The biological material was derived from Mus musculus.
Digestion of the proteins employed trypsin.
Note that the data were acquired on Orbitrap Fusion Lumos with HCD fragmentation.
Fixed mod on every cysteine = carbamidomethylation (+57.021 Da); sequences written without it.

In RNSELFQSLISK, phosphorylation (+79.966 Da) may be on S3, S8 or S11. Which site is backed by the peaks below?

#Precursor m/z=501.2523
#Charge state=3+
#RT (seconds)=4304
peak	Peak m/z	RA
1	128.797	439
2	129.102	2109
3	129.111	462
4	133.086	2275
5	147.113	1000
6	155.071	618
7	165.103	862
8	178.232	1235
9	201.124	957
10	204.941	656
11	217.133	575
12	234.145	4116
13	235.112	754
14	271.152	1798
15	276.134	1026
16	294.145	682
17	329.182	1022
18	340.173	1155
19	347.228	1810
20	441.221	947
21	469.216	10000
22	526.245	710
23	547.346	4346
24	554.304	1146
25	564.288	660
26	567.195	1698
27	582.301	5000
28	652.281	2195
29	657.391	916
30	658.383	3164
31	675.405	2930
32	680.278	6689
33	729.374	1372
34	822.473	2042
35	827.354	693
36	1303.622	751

The assignment to S3 agrees with y(5) at 547.346, y(6) at 675.405 and b(5) at 680.278, while the assignment to S8 does not. The modification must be on S3, not on S11, to fit y(2) at 234.145, y(5) at 547.346 and b(5) at 680.278. The peptide is RNS(+79.97)ELFQSLISK, with the modification on S3.

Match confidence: 0.99
Peak assignments: 147.113 y(1); 234.145 y(2); 347.228 y(3); 547.346 y(5); 675.405 y(6); 822.473 y(7); 271.152 b(2); 567.195 b(4); 680.278 b(5); 827.354 b(6); 129.102 y(1)-18; 657.391 y(6)-18; 658.383 y(6)-17; 340.173 b(3)-98; 469.216 b(4)-98; 235.112 b(4)-98(2+); 582.301 b(5)-98; 729.374 b(6)-98; 129.111 a(1); 652.281 a(5); 201.124 SL internal; 276.134 FQ internal; 329.182 QSL internal